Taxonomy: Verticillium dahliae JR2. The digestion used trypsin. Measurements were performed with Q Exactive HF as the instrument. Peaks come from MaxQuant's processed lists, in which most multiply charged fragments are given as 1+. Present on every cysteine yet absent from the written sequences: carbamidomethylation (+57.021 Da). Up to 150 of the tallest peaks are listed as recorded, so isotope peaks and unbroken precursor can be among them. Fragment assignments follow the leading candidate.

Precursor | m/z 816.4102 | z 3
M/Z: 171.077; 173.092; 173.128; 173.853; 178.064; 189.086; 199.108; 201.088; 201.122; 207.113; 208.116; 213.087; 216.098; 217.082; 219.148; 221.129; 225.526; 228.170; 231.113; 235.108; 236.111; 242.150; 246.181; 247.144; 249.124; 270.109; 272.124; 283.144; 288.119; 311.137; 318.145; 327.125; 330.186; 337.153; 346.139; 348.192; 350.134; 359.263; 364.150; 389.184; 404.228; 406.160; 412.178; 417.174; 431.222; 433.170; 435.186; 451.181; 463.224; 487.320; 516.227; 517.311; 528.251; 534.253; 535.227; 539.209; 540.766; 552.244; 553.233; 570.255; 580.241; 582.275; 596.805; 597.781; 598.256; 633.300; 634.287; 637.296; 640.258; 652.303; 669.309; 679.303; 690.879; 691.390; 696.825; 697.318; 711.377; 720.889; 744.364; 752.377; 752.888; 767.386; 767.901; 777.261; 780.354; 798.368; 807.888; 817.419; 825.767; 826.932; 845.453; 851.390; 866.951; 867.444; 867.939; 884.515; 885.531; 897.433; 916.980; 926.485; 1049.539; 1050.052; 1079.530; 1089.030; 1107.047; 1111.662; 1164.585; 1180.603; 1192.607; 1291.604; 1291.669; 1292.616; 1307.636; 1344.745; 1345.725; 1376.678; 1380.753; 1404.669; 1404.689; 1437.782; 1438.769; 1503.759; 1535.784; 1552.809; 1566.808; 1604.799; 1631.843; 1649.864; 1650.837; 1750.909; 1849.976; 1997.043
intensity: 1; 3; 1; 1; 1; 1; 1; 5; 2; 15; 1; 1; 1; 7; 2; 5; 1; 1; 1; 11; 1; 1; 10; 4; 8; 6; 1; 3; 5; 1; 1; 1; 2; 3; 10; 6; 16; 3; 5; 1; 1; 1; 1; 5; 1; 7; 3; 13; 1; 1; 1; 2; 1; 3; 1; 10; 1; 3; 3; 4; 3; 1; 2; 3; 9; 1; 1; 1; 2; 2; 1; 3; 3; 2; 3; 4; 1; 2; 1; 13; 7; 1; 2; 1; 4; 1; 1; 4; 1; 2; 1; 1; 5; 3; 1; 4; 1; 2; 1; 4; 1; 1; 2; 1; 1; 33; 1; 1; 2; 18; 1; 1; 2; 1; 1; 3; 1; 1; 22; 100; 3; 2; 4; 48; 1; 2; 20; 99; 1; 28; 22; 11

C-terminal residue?
The residue is lysine (K).

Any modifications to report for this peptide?
Yes: deamidation on N9.

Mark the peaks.
246.18 -> y(2) +VK; 359.26 -> y(3) +I; 487.32 -> y(4) +Q; 884.52 -> y(8); 1111.66 -> y(10) +AR; 1380.75 -> y(13) +PGD; 690.88 -> y(13)^2+; 1437.78 -> y(14) +G; 1552.81 -> y(15) +N[Deamidated]; 1649.86 -> y(16) +P; 1750.91 -> y(17) +T; 1849.98 -> y(18) +V; 1997.04 -> y(19) +F; 1049.54 -> y(20)^2+ +T; 235.11 -> b(2) +YA; 350.13 -> b(3) +D; 451.18 -> b(4) +T; 598.26 -> b(5) +F; 697.32 -> b(6) +V; 798.37 -> b(7) +T; 228.17 -> y(2)-H2O; 1535.78 -> y(15)-NH3; 767.90 -> y(15)-H2O^2+; 1631.84 -> y(16)-H2O; 866.95 -> y(17)-H2O^2+; 916.98 -> y(18)-NH3^2+; 433.17 -> b(4)-H2O; 580.24 -> b(5)-H2O; 679.30 -> b(6)-H2O; 780.35 -> b(7)-H2O; 207.11 -> a(2); 570.26 -> a(5); 173.09 -> int(TA); 173.13 -> int(VT-CO); 189.09 -> int(DT-CO); 199.11 -> int(TP); 201.12 -> int(VT); 213.09 -> int(PN[Deamidated]); 217.08 -> int(DT); 219.15 -> int(FV-CO); 221.13 -> int(TF-CO); 231.11 -> int(TF-H2O); 242.15 -> int(QI); 247.14 -> int(FV); 249.12 -> int(TF); 270.11 -> int(PN[Deamidated]G); 288.12 -> int(ADT); 346.14 -> int(DTF-H2O); 348.19 -> int(TFV); 364.15 -> int(DTF); 435.19 -> int(ADTF); 539.21 -> int(PN[Deamidated]GPGD); 208.12 -> a(2) isotope; 236.11 -> b(2) isotope; 867.44 -> y(17)-H2O^2+ isotope; 867.94 -> y(17)-H2O^2+ 2nd isotope

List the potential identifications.
YADTFVTPN[Deamidated]GPGDARPTAQQIVK
Probability correct: 0.98
Also possible: nothing close

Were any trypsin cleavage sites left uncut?
Missed cleavages: none.

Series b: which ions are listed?
b2, b3, b4, b5, b6 and b7.